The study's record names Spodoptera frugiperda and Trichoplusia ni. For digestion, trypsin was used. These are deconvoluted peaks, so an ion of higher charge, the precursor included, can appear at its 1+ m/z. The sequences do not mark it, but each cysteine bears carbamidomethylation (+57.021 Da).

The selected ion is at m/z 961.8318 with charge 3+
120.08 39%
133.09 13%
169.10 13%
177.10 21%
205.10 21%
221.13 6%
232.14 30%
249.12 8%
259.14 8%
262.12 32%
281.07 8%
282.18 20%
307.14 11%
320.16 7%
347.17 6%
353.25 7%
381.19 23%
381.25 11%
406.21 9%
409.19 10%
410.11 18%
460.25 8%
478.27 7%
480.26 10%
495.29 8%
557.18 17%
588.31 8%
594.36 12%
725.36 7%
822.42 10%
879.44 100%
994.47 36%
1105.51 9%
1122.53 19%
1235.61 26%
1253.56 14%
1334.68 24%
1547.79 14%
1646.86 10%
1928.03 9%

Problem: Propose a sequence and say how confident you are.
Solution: GFGFVTFAEPALVNVVLQN[Deamidated]GPHQLDGR (secure)

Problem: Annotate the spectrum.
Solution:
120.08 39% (immonium F)
133.09 13% (?)
169.10 13% (internal PA)
177.10 21% (a2)
205.10 21% (b2)
221.13 6% (internal TF-CO)
232.14 30% (y2)
249.12 8% (internal TF)
259.14 8% (?)
262.12 32% (b3)
281.07 8% (?)
282.18 20% (internal PAL)
307.14 11% (?)
320.16 7% (internal TFA)
347.17 6% (y3)
353.25 7% (?)
381.19 23% (a4)
381.25 11% (internal PALV)
406.21 9% (?)
409.19 10% (b4)
410.11 18% (?)
460.25 8% (y4)
478.27 7% (?)
480.26 10% (?)
495.29 8% (internal PALVN)
557.18 17% (?)
588.31 8% (y5)
594.36 12% (internal PALVNV)
725.36 7% (y6)
822.42 10% (y7)
879.44 100% (y8)
994.47 36% (y9)
1105.51 9% (y10-NH3)
1122.53 19% (y10)
1235.61 26% (y11)
1253.56 14% (?)
1334.68 24% (y12)
1547.79 14% (y14)
1646.86 10% (y15)
1928.03 9% (y18)

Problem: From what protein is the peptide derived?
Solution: Heterogeneous nuclear ribonucleoprotein 27C isoform X1 (LOC118273972, A0A9R0EB21, Spodoptera frugiperda), residues 55 to 81; number of other genes with the same peptide: 2.